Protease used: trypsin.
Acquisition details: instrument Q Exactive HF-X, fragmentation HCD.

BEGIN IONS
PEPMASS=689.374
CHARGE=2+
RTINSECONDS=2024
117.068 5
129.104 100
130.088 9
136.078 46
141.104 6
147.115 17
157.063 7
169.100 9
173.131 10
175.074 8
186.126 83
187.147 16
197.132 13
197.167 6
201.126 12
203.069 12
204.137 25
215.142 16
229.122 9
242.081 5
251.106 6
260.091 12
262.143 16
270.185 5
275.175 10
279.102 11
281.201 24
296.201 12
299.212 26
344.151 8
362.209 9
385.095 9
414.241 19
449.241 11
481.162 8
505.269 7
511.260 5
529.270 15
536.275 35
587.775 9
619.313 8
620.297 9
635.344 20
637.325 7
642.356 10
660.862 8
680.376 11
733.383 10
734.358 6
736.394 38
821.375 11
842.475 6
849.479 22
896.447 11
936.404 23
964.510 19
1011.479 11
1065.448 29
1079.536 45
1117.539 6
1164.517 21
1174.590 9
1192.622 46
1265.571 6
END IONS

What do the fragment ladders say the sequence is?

The precursor at m/z 689.374 with charge 2+ has a neutral mass of 1376.733 Da.

y series from the C-terminal end, starting value H2O + H+ (19.018):
y1 147.115: +128.097 = K
y2 204.137: +57.022 = G
y3 275.175: +71.038 = A
y4 362.209: +87.034 = S
y5 449.241: +87.032 = S
y6 536.275: +87.034 = S
y7 635.344: +99.069 = V
y8 736.394: +101.050 = T
y9 849.479: +113.085 = L/I
y10 964.510: +115.031 = D
y11 1079.536: +115.026 = D
y12 1192.622: +113.086 = L/I
From the last y ion to the whole peptide (MH+): 185.12 = a gap that fits G + K (order open)

b series | from N-terminus | start H+ (1.007):
b2 186.126: +185.119 = a gap that fits G + K (order open)
b3 299.212: +113.086 = L/I
b4 414.241: +115.029 = D
b5 529.270: +115.029 = D
b6 642.356: +113.086 = L/I
b8 842.475: +200.119 = a gap that fits L/I + S, or T + V (order open)

Together the steps give [gap 185.119]LDDLTVSSSAGK, with each open stretch written as its mass. Mass does not tell L from I, so L stands for either.

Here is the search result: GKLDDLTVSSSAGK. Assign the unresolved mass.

The gap of 185.119 is GK, calculated 185.116.
Calculated mass 1376.715 Da; observed 1376.733 Da.

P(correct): 99%
Fragment annotation:
* 147.115 = y1
* 204.137 = y2
* 275.175 = y3
* 362.209 = y4
* 449.241 = y5
* 536.275 = y6
* 635.344 = y7
* 736.394 = y8
* 849.479 = y9
* 964.510 = y10
* 1079.536 = y11
* 1192.622 = y12
* 660.862 = y13++
* 186.126 = b2
* 299.212 = b3
* 414.241 = b4
* 529.270 = b5
* 642.356 = b6
* 842.475 = b8
* 129.104 = y1-H2O
* 130.088 = y1-NH3
* 169.100 = b2-NH3
* 281.201 = b3-H2O
* 511.260 = b5-H2O
* 680.376 = prec-H2O++
* 157.063 = internal-SS-H2O
* 173.131 = internal-TV-CO
* 175.074 = internal-SS
* 201.126 = internal-TV
* 229.122 = internal-LD
* 344.151 = internal-LDD
Probably co-isolated: ITVEDSDSEVER/2 at m/z 689.83, with b2 215.142, y5 619.313, y7 821.375, y8 936.404, y9 1065.448, y10 1164.517, y11 1265.571